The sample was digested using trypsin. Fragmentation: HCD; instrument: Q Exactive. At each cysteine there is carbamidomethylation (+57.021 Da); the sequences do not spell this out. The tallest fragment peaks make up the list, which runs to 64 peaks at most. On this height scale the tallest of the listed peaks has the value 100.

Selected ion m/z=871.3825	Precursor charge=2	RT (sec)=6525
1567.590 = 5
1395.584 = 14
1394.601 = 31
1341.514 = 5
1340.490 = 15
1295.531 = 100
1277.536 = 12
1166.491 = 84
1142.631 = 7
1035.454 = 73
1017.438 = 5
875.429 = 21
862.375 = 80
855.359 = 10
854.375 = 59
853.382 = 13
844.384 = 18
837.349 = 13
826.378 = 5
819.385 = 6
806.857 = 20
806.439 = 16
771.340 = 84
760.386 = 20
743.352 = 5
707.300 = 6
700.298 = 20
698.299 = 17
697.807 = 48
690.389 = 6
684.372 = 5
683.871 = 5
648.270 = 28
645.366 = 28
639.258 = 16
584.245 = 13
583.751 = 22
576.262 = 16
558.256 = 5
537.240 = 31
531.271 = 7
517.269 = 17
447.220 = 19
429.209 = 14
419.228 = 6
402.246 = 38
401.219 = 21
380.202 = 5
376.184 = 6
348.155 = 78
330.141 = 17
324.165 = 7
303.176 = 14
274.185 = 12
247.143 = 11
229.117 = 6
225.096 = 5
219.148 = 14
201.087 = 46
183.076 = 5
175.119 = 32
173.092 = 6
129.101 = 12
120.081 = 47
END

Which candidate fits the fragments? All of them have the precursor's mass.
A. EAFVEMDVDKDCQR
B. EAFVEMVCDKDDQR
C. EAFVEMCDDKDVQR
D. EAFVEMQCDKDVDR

Select C (EAFVEMCDDKDVQR).

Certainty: secure
Marked peaks: imm(F) = 120.08 | a2 = 173.09 | y1 = 175.12 | b2-H2O = 183.08 | b2 = 201.09 | internal FV-CO = 219.15 | internal VE = 229.12 | internal FV = 247.14 | y2 = 303.18 | b3-H2O = 330.14 | b3 = 348.16 | internal FVE = 376.18 | y3 = 402.25 | a4 = 419.23 | b4-H2O = 429.21 | b4 = 447.22 | y4 = 517.27 | b5-H2O = 558.26 | b5 = 576.26 | y9^2 = 583.75 | y10-H2O^2 = 639.26 | y5 = 645.37 | y10^2 = 648.27 | y11^2 = 697.81 | b6 = 707.30 | y6 = 760.39 | y12^2 = 771.34 | y13^2 = 806.86 | parent-H2O^2 = 862.38 | y7 = 875.43 | y8-H2O = 1017.44 | y8 = 1035.45 | y9 = 1166.49 | y10-H2O = 1277.54 | y10 = 1295.53 | b11 = 1340.49 | y11 = 1394.60